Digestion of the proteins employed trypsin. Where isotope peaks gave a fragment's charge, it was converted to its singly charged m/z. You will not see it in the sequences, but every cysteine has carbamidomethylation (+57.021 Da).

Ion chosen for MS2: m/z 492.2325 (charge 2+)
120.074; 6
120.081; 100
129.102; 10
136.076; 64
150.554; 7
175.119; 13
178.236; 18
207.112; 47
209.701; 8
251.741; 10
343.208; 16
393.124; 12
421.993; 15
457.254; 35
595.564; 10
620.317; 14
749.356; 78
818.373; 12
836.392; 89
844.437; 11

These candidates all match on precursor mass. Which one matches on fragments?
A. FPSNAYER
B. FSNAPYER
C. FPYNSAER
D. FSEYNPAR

The answer is D. For the b and y ions, the match counts are 2 for A, 3 for B, 2 for C and 6 for D.

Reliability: 99%
Matched peaks: 175.12 y1 +R; 343.21 y3 +PA; 457.25 y4 +N; 620.32 y5 +Y; 749.36 y6 +E; 836.39 y7 +S; 818.37 y7-H2O; 207.11 a2; 120.08 immonium F; 136.08 immonium Y